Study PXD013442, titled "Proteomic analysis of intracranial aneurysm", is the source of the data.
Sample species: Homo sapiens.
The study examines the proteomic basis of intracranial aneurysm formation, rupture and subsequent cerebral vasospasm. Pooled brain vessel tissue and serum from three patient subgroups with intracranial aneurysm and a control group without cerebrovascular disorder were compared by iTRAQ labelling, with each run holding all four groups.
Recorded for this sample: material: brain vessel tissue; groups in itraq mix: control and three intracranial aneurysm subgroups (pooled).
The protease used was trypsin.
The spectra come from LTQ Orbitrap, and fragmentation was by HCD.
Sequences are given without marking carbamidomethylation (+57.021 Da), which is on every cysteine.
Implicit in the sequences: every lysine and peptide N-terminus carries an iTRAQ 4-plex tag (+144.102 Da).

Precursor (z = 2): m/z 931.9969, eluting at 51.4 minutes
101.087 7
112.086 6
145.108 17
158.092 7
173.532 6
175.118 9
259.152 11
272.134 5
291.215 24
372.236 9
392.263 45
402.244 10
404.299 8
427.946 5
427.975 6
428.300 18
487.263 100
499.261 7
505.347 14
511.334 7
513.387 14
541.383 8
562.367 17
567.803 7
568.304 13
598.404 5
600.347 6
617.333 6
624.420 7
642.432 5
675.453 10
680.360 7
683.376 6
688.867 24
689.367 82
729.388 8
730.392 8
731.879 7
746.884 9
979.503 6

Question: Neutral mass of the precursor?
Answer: 1861.979 Da [(m/z − 1.00728) × 2].

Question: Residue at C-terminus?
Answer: R, arginine.

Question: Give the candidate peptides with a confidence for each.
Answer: NLDIERPTYTNLNR
Reliability: very strong, 99%

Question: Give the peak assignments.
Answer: 112.086 -> immonium R-NH3, 145.108 -> cleaved tag, 158.092 -> y1-NH3, 175.118 -> y1, 259.152 -> b1, 272.134 -> y2-NH3, 372.236 -> b2, 402.244 -> y3, 487.263 -> b3, 499.261 -> y4-NH3, 567.803 -> y9^2, 600.347 -> b4, 617.333 -> y5, 680.360 -> y11-NH3^2, 688.867 -> y11^2, 729.388 -> b5

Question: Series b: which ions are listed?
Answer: b1, b2, b3, b4 and b5.

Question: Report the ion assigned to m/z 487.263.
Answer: Ion b3 is the peak at m/z 487.263: the first 3 residues (NLD), charge 1+.

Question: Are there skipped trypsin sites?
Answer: It has none.

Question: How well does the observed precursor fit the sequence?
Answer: The m/z should be 931.9957 in theory, so the error is +1.3 ppm.